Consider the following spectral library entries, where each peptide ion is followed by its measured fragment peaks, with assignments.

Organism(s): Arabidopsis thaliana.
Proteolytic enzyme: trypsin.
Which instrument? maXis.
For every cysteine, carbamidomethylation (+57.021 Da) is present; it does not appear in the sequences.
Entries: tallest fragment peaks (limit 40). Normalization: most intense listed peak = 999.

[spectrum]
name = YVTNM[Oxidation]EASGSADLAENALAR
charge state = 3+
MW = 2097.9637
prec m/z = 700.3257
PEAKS
* 216.097=64 internal ASG
* 246.157=54 y_2
* 262.117=117
* 265.119=55
* 291.165=82
* 293.112=119
* 331.125=55 internal GSAD
* 359.239=72 y_3
* 375.202=56
* 418.157=96
* 430.274=87 y_4
* 509.257=62
* 519.721=61
* 535.240=55
* 544.320=143 y_5
* 612.746=89
* 621.752=76
* 625.268=90 b_5
* 673.363=573 y_6
* 682.380=56
* 690.368=240
* 697.327=98
* 698.379=999
* 698.435=113
* 703.387=76
* 733.333=91
* 735.353=68
* 744.328=55
* 744.398=622 y_7
* 814.465=57
* 825.345=79 b_7
* 857.486=109 y_8
* 871.491=108
* 894.364=55 b_8-H2O
* 896.403=123
* 945.474=82
* 972.513=166 y_9
* 1025.453=66
* 1107.507=73
* 1242.497=130 b_12
Match confidence: very strong, 99%